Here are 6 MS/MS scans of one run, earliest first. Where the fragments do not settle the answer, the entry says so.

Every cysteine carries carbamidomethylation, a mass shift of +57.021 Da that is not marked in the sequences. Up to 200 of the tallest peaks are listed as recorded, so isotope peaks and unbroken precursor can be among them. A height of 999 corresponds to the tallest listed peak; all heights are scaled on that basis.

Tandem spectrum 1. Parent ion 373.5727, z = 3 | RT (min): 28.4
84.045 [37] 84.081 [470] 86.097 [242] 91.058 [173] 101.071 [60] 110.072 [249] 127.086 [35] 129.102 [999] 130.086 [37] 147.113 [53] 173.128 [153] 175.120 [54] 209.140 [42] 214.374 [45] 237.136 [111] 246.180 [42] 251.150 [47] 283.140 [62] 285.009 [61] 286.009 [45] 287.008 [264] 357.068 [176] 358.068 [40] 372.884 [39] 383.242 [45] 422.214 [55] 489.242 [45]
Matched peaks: -
Best candidate: no confident match

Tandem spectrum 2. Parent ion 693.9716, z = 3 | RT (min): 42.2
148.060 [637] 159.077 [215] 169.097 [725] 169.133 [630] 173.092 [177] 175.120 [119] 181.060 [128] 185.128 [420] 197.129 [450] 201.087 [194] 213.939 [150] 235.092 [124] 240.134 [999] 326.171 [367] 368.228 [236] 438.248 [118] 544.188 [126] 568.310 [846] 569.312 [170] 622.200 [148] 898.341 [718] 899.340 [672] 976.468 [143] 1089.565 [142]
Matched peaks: -
Best candidate: unknown

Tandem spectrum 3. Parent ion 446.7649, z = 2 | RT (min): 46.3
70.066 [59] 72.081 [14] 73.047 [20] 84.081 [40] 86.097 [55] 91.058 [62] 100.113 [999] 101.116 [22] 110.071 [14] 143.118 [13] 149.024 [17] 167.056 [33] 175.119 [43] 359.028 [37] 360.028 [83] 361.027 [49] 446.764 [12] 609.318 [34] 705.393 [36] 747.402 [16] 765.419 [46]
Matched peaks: -
Best candidate: no peptide assigned

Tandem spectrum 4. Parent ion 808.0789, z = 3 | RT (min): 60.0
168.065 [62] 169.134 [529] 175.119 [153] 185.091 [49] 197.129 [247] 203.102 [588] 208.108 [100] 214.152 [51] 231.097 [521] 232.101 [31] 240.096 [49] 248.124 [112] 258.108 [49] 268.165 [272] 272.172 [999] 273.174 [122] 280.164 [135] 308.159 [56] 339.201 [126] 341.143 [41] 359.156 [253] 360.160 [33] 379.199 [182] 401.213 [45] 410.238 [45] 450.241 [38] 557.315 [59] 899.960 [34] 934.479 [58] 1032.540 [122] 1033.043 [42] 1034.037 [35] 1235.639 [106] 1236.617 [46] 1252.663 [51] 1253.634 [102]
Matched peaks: -
Best candidate: no reliable match

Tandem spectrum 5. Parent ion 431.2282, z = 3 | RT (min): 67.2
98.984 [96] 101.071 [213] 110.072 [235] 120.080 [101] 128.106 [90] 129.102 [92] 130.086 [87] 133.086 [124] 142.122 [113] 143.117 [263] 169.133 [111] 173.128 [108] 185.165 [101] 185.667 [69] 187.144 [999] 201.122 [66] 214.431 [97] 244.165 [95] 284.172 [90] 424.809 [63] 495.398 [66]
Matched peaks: -
Best candidate: no confident match

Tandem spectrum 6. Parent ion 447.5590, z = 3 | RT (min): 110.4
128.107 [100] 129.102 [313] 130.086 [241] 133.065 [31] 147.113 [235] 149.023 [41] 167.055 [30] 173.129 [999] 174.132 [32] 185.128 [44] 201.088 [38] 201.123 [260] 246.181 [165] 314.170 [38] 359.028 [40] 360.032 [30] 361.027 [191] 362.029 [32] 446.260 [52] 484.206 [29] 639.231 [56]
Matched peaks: -
Best candidate: unidentified

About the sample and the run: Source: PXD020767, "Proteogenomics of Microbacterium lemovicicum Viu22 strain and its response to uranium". Species: Microbacterium sp. LEw-1055. Sample details: strain: Viu22. Protease used: trypsin. Spectra were acquired on Q Exactive HF.